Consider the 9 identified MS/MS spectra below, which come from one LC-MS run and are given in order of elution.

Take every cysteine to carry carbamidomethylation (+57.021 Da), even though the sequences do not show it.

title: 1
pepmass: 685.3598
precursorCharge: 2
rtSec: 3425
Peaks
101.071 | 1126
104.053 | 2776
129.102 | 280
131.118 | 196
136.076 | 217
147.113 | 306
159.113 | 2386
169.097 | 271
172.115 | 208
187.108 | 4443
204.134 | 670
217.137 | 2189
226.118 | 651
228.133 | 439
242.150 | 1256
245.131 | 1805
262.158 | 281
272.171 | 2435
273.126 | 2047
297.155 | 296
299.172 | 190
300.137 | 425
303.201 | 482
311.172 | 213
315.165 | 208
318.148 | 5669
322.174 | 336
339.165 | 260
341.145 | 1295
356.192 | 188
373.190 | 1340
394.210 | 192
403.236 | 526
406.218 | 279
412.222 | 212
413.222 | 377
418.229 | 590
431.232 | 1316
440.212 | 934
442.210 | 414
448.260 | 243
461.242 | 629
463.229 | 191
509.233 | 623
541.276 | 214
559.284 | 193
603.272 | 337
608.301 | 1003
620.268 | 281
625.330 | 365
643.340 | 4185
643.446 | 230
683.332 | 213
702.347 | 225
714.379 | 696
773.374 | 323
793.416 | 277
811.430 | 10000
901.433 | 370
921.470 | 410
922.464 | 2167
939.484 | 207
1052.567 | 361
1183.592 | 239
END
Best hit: LNAGLQAVSEDPR - 90%
Elemental formula: C57H96N18O21
Intensity explained: 10%
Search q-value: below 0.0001
Residues whose order the peaks leave open: L1-N2, S9-D11, P12-R13
Peak annotations: imm. Q = 101.07, b2 = 228.13, y2 = 272.17, b3 = 299.17, b4-NH3 = 339.17, b4 = 356.19, y8-H2O++ = 442.21, y5 = 603.27, y6 = 702.35, y7 = 773.37, y8 = 901.43

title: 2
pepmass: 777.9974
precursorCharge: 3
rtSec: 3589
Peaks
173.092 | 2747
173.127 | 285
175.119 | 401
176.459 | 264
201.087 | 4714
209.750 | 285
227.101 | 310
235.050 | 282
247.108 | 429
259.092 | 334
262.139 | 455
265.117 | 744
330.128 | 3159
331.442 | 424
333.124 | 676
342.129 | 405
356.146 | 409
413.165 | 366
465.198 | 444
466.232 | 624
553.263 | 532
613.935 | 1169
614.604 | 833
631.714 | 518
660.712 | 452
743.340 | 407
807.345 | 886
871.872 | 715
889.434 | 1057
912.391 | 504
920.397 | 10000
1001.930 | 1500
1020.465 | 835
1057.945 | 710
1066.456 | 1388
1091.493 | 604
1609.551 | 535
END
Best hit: AEEYPEEAEEREESTSGFDK - 90%
Elemental formula: C97H142N24O43
Intensity explained: 70%
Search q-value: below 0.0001
Residues whose order the peaks leave open: A1-E2, E7-T15, G17-F18, D19-K20
Peak annotations: a2 = 173.09, b2 = 201.09, internal PE = 227.10, internal EE = 259.09, y2 = 262.14, b3 = 330.13, internal PEE = 356.15, y4 = 466.23, y5 = 553.26, y14++ = 807.35, y15++ = 871.87, y16++ = 920.40, y17++ = 1001.93, y18-NH3++ = 1057.95, y18++ = 1066.46

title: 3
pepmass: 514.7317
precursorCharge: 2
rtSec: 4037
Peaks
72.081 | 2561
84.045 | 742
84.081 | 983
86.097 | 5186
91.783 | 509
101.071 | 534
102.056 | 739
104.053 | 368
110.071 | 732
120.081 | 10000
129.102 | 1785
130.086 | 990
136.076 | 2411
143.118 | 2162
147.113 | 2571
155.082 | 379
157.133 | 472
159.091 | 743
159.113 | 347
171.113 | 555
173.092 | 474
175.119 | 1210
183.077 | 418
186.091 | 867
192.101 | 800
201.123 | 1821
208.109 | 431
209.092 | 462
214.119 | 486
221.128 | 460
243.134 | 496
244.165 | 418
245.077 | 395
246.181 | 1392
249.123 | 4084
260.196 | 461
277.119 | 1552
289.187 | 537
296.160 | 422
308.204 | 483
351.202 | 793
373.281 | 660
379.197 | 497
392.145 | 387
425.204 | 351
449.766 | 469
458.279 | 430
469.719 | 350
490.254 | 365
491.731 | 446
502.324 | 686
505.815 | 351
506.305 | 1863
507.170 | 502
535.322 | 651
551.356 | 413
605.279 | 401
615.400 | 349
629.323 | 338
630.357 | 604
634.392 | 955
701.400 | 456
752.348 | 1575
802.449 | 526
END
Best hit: FEFDEDVK - 99%
Elemental formula: C47H65N9O17
Intensity explained: 46%
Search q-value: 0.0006
Residues whose order the peaks leave open: F1-E2, E5-D6
Peak annotations: imm. V = 72.08, imm. E-H2O = 84.05, imm. K-NH3 = 84.08, imm. E = 102.06, imm. F = 120.08, y1-H2O = 129.10, y1-NH3 = 130.09, y1 = 147.11, y2 = 246.18, a2 = 249.12, b2 = 277.12, internal EFD = 392.15, y4 = 490.25, internal FDED = 507.17, y5 = 605.28, y6 = 752.35

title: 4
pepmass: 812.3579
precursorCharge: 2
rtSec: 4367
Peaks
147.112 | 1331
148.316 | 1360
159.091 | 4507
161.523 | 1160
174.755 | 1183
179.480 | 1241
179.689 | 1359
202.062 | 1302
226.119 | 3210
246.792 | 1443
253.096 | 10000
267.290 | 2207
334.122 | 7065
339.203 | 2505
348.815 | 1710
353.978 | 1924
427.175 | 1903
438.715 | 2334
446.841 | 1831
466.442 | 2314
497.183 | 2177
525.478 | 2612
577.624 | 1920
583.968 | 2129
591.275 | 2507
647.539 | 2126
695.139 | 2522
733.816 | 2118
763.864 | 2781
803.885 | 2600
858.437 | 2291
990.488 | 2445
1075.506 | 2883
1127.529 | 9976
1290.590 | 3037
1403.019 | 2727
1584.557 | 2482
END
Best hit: WM[+15.9949]YPGDGPLQSNDK - 90%
Elemental formula: C71H102N18O24S
Intensity explained: 35%
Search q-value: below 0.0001
Residues whose order the peaks leave open: W1-M2, P4-D6, G7-L9, Q10-D13
Peak annotations: y1 = 147.11, imm. W = 159.09, b2 = 334.12, internal PLQ = 339.20, b3 = 497.18, y5 = 591.28, y8 = 858.44, y11 = 1127.53, y12 = 1290.59

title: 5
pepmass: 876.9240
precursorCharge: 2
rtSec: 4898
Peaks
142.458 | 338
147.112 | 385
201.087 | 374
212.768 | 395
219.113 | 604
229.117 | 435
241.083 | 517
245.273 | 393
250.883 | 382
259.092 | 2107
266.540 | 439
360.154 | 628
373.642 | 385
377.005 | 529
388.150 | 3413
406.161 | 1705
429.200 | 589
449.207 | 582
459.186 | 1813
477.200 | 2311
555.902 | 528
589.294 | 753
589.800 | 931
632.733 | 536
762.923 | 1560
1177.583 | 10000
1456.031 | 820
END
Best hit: EEFAVPENSTVQQFK - 90%
Elemental formula: C78H117N19O27
Intensity explained: 73%
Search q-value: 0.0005
Residues whose order the peaks leave open: P6-F14
Peak annotations: y1 = 147.11, internal FA = 219.11, b2-H2O = 241.08, b2 = 259.09, b3-H2O = 388.15, b3 = 406.16, b4-H2O = 459.19, b4 = 477.20, y10++ = 589.29, y10++ M+1 = 589.80, y10 = 1177.58

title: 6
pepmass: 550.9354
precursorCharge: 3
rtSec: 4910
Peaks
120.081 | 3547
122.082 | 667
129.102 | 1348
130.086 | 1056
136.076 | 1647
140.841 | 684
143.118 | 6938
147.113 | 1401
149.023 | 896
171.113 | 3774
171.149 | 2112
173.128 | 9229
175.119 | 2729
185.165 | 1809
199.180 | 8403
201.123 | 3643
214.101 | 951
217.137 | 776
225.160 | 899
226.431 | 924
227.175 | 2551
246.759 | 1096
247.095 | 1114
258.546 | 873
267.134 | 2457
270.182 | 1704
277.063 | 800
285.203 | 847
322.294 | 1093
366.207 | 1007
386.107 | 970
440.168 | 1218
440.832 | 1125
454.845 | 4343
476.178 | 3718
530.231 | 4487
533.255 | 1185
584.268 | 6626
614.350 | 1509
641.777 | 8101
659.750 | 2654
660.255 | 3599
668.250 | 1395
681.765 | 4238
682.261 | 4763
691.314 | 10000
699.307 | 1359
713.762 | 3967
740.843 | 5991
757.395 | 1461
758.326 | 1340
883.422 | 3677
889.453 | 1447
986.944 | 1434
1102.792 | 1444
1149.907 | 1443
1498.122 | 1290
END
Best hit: GLVVDMNGFEEERR - 90%
Elemental formula: C69H111N21O24S
Intensity explained: 33%
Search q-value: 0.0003
Residues whose order the peaks leave open: G1-L2, M6-R13
Peak annotations: imm. F = 120.08, a2 = 143.12, b2 = 171.11, y1 = 175.12, b3 = 270.18, y9++ = 584.27, y10++ = 641.78, y11++ = 691.31, y12++ = 740.84

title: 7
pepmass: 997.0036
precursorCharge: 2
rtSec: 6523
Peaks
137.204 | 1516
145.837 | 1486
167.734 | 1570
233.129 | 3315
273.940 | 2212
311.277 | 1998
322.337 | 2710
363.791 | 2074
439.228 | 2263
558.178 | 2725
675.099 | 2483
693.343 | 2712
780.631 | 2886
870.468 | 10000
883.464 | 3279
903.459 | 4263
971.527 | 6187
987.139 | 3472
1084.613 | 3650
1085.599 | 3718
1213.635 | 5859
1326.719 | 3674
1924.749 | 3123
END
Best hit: STPYAM[+15.9949]LELTPEEVIQR - 90%
Elemental formula: C87H141N21O30S
Intensity explained: 38%
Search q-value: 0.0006
Residues whose order the peaks leave open: S1-M6, P11-R17
Peak annotations: y7 = 870.47, y8 = 971.53, y9 = 1084.61, y10 = 1213.64, y11 = 1326.72

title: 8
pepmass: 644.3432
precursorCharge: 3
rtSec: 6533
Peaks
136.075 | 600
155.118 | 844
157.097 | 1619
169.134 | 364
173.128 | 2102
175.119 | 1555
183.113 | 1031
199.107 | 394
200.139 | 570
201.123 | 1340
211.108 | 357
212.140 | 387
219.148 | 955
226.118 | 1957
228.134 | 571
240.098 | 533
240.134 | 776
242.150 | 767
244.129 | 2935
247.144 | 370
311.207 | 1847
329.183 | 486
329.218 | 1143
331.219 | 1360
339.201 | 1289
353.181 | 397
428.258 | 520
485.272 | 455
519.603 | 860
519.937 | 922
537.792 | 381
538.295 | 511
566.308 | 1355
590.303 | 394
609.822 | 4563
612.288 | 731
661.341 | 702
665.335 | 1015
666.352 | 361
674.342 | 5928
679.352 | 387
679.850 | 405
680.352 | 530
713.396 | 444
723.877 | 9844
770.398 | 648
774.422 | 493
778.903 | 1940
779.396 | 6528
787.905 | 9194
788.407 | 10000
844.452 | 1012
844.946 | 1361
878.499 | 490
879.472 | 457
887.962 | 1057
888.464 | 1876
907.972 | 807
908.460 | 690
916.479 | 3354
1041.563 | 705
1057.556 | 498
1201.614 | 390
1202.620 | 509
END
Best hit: VGSIQVESGPWLAFERR - 99%
Elemental formula: C87H135N25O25
Intensity explained: 83%
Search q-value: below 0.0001
Residues whose order the peaks leave open: P10-E15
Peak annotations: b2 = 157.10, internal SI-CO = 173.13, y1 = 175.12, internal SI-H2O = 183.11, internal QV-CO = 200.14, internal SI = 201.12, b3-H2O = 226.12, internal QV = 228.13, internal IQ = 242.15, b3 = 244.13, internal SIQ = 329.18, y2 = 331.22, b4-H2O = 339.20, b5 = 485.27, y8++ = 537.79, y8++ M+1 = 538.30, y9++ = 566.31, y4-NH3 = 590.30, y10++ = 609.82, y5-NH3 = 661.34, y11-H2O++ = 665.34, y11++ = 674.34, y12++ = 723.88, y6-NH3 = 774.42, y13-H2O++ = 778.90, y13-NH3++ = 779.40, y13++ = 787.91, y13++ M+1 = 788.41, y14++ = 844.45, y14++ M+1 = 844.95, y15++ = 887.96, y15++ M+1 = 888.46, y16-NH3++ = 907.97, y16++ = 916.48, y8-NH3 = 1057.56, y10-NH3 = 1201.61, y10-NH3 M+1 = 1202.62

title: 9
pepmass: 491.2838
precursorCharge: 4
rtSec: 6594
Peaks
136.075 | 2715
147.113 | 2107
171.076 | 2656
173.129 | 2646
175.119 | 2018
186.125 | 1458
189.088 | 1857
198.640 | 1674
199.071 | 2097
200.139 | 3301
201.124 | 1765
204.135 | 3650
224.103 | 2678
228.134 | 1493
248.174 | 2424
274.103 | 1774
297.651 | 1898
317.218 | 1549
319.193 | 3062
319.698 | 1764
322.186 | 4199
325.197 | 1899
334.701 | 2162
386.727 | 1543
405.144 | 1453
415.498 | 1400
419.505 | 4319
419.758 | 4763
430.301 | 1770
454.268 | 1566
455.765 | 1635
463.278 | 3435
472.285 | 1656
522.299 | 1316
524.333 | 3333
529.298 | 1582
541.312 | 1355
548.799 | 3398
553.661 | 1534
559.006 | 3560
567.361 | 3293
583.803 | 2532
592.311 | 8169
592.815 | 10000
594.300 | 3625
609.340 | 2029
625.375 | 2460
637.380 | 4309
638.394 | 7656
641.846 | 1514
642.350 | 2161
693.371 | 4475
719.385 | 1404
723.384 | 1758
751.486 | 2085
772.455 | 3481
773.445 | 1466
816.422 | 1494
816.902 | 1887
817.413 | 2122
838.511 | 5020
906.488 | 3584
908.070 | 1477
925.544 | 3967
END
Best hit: ESAPARVVNLSSIAHLIGK - 99%
Elemental formula: C86H148N26O26
Intensity explained: 46%
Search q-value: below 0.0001
Residues whose order the peaks leave open: E1-A3, P4-L10
Peak annotations: y1 = 147.11, y2-H2O = 186.13, a2 = 189.09, b2-H2O = 199.07, y2 = 204.14, b6-H2O++ = 297.65, y3 = 317.22, y6++ = 319.70, internal IAH = 322.19, internal PAR = 325.20, y16++++ = 419.51, y8++ = 419.76, y4 = 430.30, y9-H2O++ = 454.27, y9++ = 463.28, y16+++ = 559.01, y5 = 567.36, b6-H2O = 594.30, internal PARVVN = 637.38, y6 = 638.39, b7-H2O = 693.37, y7 = 751.49, y8 = 838.51, b9-H2O = 906.49, y9 = 925.54

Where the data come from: This sample is of Mus musculus origin. Experimental condition: material: retina; genotype: wild type; health: healthy; time: postnatal day 38; setting: dark rearing to postnatal day 28, then cyclic light rearing for 9 days; sex: male. The protease here was trypsin. Measured on Q Exactive (HCD).